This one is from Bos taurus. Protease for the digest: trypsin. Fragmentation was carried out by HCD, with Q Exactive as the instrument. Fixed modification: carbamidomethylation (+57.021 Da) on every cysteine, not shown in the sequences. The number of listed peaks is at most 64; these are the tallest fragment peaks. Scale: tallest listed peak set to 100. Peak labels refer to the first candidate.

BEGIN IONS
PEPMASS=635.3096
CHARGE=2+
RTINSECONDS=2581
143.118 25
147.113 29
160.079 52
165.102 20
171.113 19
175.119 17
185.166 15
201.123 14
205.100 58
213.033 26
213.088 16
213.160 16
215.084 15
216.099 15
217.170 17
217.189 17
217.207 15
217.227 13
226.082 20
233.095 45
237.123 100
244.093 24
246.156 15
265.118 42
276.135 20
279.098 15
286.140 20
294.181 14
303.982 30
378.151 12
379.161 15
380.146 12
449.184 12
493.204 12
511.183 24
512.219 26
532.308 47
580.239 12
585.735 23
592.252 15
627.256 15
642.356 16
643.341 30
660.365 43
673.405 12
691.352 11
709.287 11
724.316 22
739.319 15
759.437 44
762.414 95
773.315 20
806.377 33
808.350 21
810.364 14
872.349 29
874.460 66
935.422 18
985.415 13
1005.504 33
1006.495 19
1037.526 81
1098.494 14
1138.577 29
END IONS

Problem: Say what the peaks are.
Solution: 147.113 y1 | 205.100 a2 | 215.084 b2-H2O | 233.095 b2 | 378.151 b3-H2O | 380.146 int(TYD) | 511.183 b4 | 532.308 y5 | 642.356 y6-H2O | 643.341 y6-NH3 | 660.365 y6 | 759.437 y7 | 874.460 y8 | 1037.526 y9 | 1138.577 y10

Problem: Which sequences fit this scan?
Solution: MTYDVQGSLQK
Estimated confidence: very strong
Other candidates: n/a

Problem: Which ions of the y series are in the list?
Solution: y1, y5, y6, y7, y8, y9 and y10.

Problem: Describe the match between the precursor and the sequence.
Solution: We calculate m/z 635.3108, so the error is -1.9 ppm.